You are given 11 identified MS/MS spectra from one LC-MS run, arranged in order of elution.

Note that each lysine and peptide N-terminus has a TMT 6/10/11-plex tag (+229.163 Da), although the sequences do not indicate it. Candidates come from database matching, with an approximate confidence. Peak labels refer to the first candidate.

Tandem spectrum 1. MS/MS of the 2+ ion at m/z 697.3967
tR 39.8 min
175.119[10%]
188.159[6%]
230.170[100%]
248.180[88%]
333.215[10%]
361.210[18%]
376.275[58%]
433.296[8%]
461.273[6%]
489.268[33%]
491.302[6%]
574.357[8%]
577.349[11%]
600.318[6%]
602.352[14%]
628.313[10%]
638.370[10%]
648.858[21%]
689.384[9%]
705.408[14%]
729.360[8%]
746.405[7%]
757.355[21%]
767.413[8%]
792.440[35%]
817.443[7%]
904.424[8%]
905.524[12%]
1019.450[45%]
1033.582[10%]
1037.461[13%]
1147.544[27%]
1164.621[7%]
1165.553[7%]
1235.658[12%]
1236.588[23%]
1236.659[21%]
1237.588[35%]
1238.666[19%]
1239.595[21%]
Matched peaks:
230.17 intact tag
376.28 y1
792.44 y7
489.27 b2
361.21 b1
705.41 y6
602.35 b3
905.52 y8
577.35 y4
333.22 a1
1033.58 y9
689.38 b4
574.36 a3
433.30 y2
817.44 b6
746.41 b5
461.27 a2
Proposed sequence: MQISGAGSGK (0.99)
Calculated mass: 1392.7801 Da; Intensity explained: 45%; Backbone bonds with an ion: 8 of 9; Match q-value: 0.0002; Protein match: Mitochondrial 2-oxoglutarate/malate carrier protein (Dmel\CG1907, Q9VAJ9)

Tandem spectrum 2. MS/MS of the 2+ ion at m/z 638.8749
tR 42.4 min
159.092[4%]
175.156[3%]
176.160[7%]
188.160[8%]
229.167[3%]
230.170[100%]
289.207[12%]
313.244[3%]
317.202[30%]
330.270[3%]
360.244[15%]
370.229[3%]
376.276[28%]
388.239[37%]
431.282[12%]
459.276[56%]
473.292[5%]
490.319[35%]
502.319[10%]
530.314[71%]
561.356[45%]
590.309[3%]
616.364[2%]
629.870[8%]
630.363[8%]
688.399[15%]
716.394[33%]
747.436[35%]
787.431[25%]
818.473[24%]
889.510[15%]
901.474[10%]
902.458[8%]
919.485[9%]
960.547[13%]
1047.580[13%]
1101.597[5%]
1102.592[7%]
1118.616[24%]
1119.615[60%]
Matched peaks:
230.17 intact tag
530.31 b4
459.28 b3
561.36 y3
388.24 b2
747.44 y4
490.32 y2
716.39 b5
317.20 b1
376.28 y1
787.43 b6
818.47 y5
360.24 a2
889.51 y6
688.40 a5
960.55 y7
431.28 a3
289.21 a1
502.32 a4
901.47 b7
629.87 prec-H2O(2+)
630.36 prec-NH3(2+)
473.29 y2-NH3
159.09 imm. W
370.23 b2-H2O
Proposed sequence: SAAAWANK (0.99)
Calculated mass: 1275.7341 Da; Intensity explained: 80%; Backbone bonds with an ion: 7 of 7; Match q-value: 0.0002; Protein match: Acetyl-CoA acetyltransferase 1, isoform A (Acat1, Q9W3N9)

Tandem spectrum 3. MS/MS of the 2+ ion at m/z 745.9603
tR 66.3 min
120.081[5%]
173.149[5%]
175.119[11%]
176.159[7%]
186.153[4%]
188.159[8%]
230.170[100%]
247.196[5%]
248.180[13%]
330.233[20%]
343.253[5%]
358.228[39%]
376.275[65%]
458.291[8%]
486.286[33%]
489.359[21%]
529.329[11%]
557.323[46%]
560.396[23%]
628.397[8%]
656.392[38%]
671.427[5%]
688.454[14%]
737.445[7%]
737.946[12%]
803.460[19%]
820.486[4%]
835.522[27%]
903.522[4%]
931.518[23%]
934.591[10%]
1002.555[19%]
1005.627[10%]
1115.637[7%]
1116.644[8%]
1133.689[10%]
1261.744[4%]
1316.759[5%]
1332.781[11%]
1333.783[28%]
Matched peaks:
230.17 intact tag
376.28 y1
557.32 b3
358.23 b1
656.39 b4
486.29 b2
835.52 y5
931.52 b6
560.40 y3
489.36 y2
330.23 a1
803.46 b5
1002.56 b7
688.45 y4
737.95 prec-NH3(2+)+i
529.33 a3
1005.63 y7
934.59 y6
1133.69 y8
1116.64 b8+i
458.29 a2
628.40 a4
737.45 prec-NH3(2+)
1115.64 b8
671.43 y4-NH3
120.08 imm. F
903.52 a6
Proposed sequence: QQAVFQAIK (0.99)
Calculated mass: 1489.9022 Da; Intensity explained: 84%; Backbone bonds with an ion: 8 of 8; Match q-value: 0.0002

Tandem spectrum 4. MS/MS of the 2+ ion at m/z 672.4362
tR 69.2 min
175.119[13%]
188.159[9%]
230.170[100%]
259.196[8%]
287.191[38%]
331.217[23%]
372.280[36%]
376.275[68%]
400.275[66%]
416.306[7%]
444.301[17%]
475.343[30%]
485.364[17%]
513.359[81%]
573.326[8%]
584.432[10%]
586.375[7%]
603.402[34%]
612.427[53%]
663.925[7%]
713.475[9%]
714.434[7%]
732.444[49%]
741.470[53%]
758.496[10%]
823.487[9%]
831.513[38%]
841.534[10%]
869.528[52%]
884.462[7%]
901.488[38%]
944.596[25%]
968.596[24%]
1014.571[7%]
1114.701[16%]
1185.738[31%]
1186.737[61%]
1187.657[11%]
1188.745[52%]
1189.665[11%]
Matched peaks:
230.17 intact tag
513.36 b3
376.28 y1
400.28 b2
741.47 b5
612.43 b4
869.53 b6
732.44 y4
831.51 y5
287.19 b1
372.28 a2
603.40 y3
475.34 y2
944.60 y6
968.60 b7
485.36 a3
841.53 a6
584.43 a4
713.48 a5
259.20 a1
663.93 prec-NH3(2+)
586.38 y3-NH3
714.43 y4-H2O
Proposed sequence: GLLVEQVK (0.99)
Calculated mass: 1342.8590 Da; Intensity explained: 71%; Backbone bonds with an ion: 7 of 7; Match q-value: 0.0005

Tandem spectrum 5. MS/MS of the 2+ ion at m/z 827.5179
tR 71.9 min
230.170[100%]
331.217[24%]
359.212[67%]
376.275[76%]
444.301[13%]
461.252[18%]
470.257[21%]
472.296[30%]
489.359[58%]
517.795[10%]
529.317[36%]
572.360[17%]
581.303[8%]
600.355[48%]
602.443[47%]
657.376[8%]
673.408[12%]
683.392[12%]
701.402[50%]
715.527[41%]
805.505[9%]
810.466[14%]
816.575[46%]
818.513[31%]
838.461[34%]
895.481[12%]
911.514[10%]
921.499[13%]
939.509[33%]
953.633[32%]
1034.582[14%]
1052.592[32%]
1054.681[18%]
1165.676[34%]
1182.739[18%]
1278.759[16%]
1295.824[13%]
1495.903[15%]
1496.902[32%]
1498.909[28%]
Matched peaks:
230.17 intact tag
376.28 y1
359.21 b1
489.36 y2
701.40 b5
600.36 b4
602.44 y3
816.58 y5
715.53 y4
529.32 b3
838.46 b6
1165.68 b9
939.51 b7
953.63 y6
1052.59 b8
818.51 prec-H2O(2+)
472.30 b2
331.22 a1
470.26 b7(2+)
1182.74 y9
1054.68 y7
461.25 b7-H2O(2+)
572.36 a4
1278.76 b10
1034.58 b8-H2O
810.47 a6
1295.82 y10
444.30 a2
921.50 b7-H2O
673.41 a5
683.39 b5-H2O
517.80 b8-H2O(2+)
911.51 a7
Proposed sequence: ELGATHTLLLK (0.99)
Calculated mass: 1653.0231 Da; Intensity explained: 90%; Backbone bonds with an ion: 10 of 10; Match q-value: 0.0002; Protein match: Sorbitol dehydrogenase (Sord1, Q960H1)

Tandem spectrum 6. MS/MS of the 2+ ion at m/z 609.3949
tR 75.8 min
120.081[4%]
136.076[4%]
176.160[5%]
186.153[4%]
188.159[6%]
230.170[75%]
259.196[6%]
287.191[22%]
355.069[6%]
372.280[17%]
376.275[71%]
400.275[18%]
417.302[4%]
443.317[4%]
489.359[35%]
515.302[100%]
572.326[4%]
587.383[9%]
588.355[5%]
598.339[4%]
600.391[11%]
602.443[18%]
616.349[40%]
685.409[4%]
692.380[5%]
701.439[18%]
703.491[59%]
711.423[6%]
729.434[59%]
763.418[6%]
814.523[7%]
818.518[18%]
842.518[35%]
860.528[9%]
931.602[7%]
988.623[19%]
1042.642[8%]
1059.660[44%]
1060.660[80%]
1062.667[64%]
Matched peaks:
515.30 b3
230.17 intact tag
376.28 y1
729.43 b5
703.49 y4
616.35 b4
842.52 b6
489.36 y2
287.19 b1
602.44 y3
701.44 a5
818.52 y5
400.28 b2
372.28 a2
600.39 prec-H2O(2+)
931.60 y6
814.52 a6
259.20 a1
711.42 b5-H2O
588.36 a4
598.34 b4-H2O
Proposed sequence: GLDTLIK (0.99)
Calculated mass: 1216.7797 Da; Intensity explained: 69%; Backbone bonds with an ion: 6 of 6; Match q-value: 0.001; Protein match: RE62284p (Ced-12, Q8MS15)

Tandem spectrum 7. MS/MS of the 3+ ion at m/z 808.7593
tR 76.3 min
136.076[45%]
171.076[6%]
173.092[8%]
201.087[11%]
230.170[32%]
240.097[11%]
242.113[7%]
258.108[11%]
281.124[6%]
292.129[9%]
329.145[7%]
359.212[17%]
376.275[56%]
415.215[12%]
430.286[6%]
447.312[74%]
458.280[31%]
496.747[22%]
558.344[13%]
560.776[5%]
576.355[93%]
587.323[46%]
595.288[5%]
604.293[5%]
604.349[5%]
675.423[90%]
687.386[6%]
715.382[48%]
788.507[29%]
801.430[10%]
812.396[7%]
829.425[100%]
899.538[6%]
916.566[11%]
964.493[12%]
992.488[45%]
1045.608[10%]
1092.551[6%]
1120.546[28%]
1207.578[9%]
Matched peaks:
829.43 b5
576.36 y3
675.42 y4
447.31 y2
376.28 y1
715.38 b4
587.32 b3
992.49 b6
136.08 imm. Y
230.17 intact tag
458.28 b2
788.51 y5
1120.55 b7
359.21 b1
558.34 y3-H2O
964.49 a6
258.11 int(EQ)
201.09 int(AE)
916.57 y6
240.10 int(EQ-H2O)
801.43 a5
1045.61 y7
292.13 int(YQ)
1207.58 b8
173.09 int(TA)
329.15 int(AEQ)
812.40 b5-NH3
899.54 y6-NH3
687.39 a4
430.29 a2
1092.55 a7
Proposed sequence: EVEQNYQSTAEQLVEAK (0.99)
Calculated mass: 2423.2586 Da; Intensity explained: 92%; Backbone bonds with an ion: 15 of 16; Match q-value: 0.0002; Protein match: Sarcomere length short, isoform B (sals, Q9VGN4)

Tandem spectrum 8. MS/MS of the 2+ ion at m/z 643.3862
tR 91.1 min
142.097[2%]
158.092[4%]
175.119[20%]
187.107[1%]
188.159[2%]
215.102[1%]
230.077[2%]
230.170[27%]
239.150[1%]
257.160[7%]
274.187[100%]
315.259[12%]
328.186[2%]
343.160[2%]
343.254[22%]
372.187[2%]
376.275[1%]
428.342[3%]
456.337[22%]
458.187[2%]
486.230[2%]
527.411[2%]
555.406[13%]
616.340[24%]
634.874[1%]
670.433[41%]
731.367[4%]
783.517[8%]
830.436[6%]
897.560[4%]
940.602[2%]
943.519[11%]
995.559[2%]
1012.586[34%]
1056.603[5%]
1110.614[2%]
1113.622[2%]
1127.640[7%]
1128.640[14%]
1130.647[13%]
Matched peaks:
274.19 y2
670.43 b4
1012.59 b7
230.17 intact tag
616.34 y5
343.25 b1
456.34 b2
175.12 y1
555.41 b3
315.26 a1
943.52 y8
783.52 b5
257.16 y2-NH3
830.44 y7
897.56 b6
158.09 y1-NH3
731.37 y6
428.34 a2
343.16 int(DLN)
995.56 b7-NH3
328.19 int(LVD)
527.41 a3
372.19 y3-NH3
486.23 y4-NH3
458.19 int(DLND)
230.08 int(ND)
634.87 prec-NH3(2+)
187.11 int(VD-CO)
215.10 int(VD)
Proposed sequence: LLVDLNDVR (0.99)
Calculated mass: 1284.7604 Da; Intensity explained: 88%; Backbone bonds with an ion: 8 of 8; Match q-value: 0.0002; Protein match: Muscle-specific protein 300 kDa (Msp300, M9MRD1)

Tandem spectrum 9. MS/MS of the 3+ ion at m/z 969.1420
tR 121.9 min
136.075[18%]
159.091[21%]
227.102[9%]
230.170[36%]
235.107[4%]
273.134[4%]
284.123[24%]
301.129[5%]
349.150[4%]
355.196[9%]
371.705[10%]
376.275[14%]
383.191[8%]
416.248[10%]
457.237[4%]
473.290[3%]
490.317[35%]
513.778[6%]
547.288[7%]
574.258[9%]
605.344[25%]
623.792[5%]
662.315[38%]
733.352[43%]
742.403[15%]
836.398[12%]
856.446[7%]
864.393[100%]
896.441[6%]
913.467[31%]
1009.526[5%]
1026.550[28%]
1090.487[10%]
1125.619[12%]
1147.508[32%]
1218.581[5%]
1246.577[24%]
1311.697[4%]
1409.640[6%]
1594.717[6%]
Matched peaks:
864.39 b5
733.35 b4
662.32 b3
230.17 intact tag
490.32 y2
1147.51 b8
913.47 y6
1026.55 y7
605.34 y3
284.12 int(PEG)
1246.58 b9
159.09 imm. W
136.08 imm. Y
742.40 y4
376.28 y1
836.40 a5
1125.62 y8
371.71 y4(2+)
416.25 b1
1090.49 b7
227.10 int(PE)
383.19 int(PEGV)
856.45 y5
547.29 b2
513.78 y7(2+)
896.44 y6-NH3
1594.72 b12
1409.64 b10
1218.58 a9
1009.53 y7-NH3
301.13 int(NW)
349.15 int(YAN)
457.24 y6(2+)
235.11 int(YA)
1311.70 y9
273.13 int(NW-CO)
473.29 y2-NH3
Proposed sequence: WMDAMPEGVYANWVLGNHDNK (0.99)
Calculated mass: 2904.4093 Da; Intensity explained: 96%; Backbone bonds with an ion: 18 of 20; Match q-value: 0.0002; Protein match: Maltase A1 (Mal-A1, P07190)

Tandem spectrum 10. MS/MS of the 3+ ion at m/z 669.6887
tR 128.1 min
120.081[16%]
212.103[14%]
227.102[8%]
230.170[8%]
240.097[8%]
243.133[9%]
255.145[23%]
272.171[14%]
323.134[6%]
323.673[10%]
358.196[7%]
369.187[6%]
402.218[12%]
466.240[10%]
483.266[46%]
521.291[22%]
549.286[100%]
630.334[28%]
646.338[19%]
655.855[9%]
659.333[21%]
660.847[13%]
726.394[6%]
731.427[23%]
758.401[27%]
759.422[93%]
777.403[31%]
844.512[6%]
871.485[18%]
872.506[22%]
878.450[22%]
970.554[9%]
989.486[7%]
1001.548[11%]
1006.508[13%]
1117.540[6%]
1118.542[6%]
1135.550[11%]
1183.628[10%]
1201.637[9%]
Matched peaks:
549.29 b3
759.42 b5
483.27 y4
777.40 y6
630.33 y5
731.43 a5
255.15 y2-NH3
878.45 y7
872.51 b6
521.29 a3
646.34 b4
120.08 imm. F
212.10 int(PN)
272.17 y2
1006.51 y8
402.22 b2
1135.55 y9
1001.55 b7
466.24 y4-NH3
243.13 int(IE)
230.17 intact tag
989.49 y8-NH3
369.19 y3-NH3
1118.54 y9-H2O+i
1117.54 y9-H2O
844.51 a6
Proposed sequence: DGFPLIEQTFFPNPR (0.99)
Calculated mass: 2006.0465 Da; Intensity explained: 78%; Backbone bonds with an ion: 11 of 14; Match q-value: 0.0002; Protein match: Synapsin (Syn, Q24546)

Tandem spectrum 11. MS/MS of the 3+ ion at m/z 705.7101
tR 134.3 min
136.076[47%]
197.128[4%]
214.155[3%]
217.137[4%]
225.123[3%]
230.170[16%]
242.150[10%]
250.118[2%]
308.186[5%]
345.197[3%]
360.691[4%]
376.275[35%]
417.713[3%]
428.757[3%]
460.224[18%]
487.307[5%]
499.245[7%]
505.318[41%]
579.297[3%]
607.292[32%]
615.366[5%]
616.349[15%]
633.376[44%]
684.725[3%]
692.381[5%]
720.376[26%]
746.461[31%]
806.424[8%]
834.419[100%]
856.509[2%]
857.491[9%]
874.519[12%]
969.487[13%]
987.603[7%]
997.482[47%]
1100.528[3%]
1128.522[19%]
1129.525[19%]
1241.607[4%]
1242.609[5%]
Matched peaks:
834.42 b5
136.08 imm. Y
997.48 b6
633.38 y3
505.32 y2
376.28 y1
607.29 b3
746.46 y4
720.38 b4
1129.53 b7+i
1128.52 b7
460.22 b2
230.17 intact tag
616.35 y3-NH3
969.49 a6
874.52 y5
242.15 int(LQ)
857.49 y5-NH3
806.42 a5
987.60 y6
487.31 y2-H2O
1242.61 b8+i
308.19 y3-H2O(2+)
615.37 y3-H2O
692.38 a4
1241.61 b8
214.16 int(LQ-CO)
1100.53 a7
345.20 b1
579.30 a3
428.76 y5-H2O(2+)
856.51 y5-H2O
Proposed sequence: DDFLNYMLQLQEK (0.99)
Calculated mass: 2114.1124 Da; Intensity explained: 95%; Backbone bonds with an ion: 12 of 12; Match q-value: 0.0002

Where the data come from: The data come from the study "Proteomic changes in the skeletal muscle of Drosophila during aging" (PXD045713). The sample originates from Drosophila melanogaster. Conditions of this sample: run type: fraction series; strain: w1118; material: thorax (skeletal muscle), male; mixed conditions: age 1 week and 8 weeks; fraction: 1. Proteins were digested with trypsin. The peptide ions were fragmented by HCD; the mass spectrometer was Orbitrap Fusion.